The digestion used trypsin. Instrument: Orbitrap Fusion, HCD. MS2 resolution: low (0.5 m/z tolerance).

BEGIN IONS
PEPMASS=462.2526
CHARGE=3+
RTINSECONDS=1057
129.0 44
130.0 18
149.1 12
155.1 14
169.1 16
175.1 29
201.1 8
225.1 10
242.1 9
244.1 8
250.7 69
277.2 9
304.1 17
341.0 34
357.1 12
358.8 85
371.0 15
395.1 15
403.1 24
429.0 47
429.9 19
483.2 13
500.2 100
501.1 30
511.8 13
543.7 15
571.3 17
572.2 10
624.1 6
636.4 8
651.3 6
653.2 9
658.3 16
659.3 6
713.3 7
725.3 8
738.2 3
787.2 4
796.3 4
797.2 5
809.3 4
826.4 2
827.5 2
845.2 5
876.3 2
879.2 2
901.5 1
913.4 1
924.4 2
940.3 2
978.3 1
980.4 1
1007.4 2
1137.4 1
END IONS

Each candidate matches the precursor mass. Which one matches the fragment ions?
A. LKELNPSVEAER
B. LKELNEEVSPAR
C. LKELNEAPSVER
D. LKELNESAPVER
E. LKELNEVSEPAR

LKELNESAPVER, choice D.

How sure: 99%
Peak identities: 175.1 [y1], 225.1 [b2-17], 242.1 [b2], 250.7 [y4^2], 304.1 [y2], 371.0 [b3], 403.1 [y3], 500.2 [y4], 501.1 [y4 isotope], 571.3 [y5], 636.4 [y11^2], 658.3 [y6], 659.3 [y6 isotope], 787.2 [y7], 796.3 [b7-18]